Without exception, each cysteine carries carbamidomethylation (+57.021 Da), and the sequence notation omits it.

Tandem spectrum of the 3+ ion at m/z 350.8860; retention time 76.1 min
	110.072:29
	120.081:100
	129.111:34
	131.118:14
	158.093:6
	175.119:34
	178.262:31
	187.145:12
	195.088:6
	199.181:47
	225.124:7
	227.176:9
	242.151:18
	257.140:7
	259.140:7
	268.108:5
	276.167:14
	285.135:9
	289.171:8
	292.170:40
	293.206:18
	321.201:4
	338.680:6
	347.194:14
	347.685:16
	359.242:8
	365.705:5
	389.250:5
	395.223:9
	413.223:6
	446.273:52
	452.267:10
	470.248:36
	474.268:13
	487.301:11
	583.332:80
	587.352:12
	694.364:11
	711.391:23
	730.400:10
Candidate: LLLQLGHTR
Certainty: 0.99
Theoretical neutral mass: 1049.6346 Da | Backbone bonds with an ion: 7 of 8 | Protein's organism: Rhizobium etli | Measured neutral mass: 1049.636 Da | Residues the ladder does not order: none
Ion assignments: {"H immonium": 110.072, "y1-NH3": 158.093, "y1": 175.119, "int(GH)": 195.088, "a2": 199.181, "b2": 227.176, "int(LQ)": 242.151, "y2-NH3": 259.140, "y2": 276.167, "y5^2": 292.170, "y6-H2O^2": 347.194, "y6-NH3^2": 347.685, "y3": 413.223, "y4": 470.248, "y5": 583.332, "y6-NH3": 694.364, "y6": 711.391}

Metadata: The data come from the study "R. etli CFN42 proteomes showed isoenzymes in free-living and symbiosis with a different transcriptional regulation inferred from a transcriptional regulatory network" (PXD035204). Sampled organism(s): Rhizobium etli CFN 42. Recorded for this sample: strain: CFN42; material: free-living cells; setting: free-living culture; time: 6 h growth; medium: minimal medium with ammonium chloride and succinate. Protease used: trypsin. Spectra from LTQ, fragmentation method HCD.